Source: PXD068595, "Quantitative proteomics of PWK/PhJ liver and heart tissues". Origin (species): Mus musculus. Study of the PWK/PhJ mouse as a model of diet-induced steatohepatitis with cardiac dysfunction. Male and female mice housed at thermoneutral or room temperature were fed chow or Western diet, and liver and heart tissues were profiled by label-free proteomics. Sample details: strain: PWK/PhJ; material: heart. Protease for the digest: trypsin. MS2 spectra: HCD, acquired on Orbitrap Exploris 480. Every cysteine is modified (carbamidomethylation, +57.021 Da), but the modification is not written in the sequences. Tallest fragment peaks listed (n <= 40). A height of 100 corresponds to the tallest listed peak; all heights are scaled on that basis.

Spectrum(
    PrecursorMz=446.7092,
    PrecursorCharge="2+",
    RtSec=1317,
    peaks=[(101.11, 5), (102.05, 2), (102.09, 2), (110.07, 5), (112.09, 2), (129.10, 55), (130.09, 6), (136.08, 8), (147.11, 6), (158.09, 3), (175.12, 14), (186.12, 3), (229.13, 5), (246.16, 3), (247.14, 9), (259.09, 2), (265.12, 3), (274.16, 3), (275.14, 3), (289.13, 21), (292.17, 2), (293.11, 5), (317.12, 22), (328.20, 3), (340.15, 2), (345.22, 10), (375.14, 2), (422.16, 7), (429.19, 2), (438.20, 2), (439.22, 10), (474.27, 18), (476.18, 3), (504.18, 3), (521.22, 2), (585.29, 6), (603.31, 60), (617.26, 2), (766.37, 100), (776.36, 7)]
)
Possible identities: {"VDCEIEK": "90%"}
Molecular formula: C36H61N9O15S
Precursor mass error: +3.4 ppm
Precursor neutral mass: 891.404 Da
Order not fixed by the main ion series: V1-C3
Peak annotations:
101.11  immonium K
102.05  immonium E
129.10  y_1-H2O
130.09  y_1-NH3
147.11  y_1
375.14  b_3
438.20  prec-NH3(2+)
476.18  a_4
504.18  b_4
617.26  b_5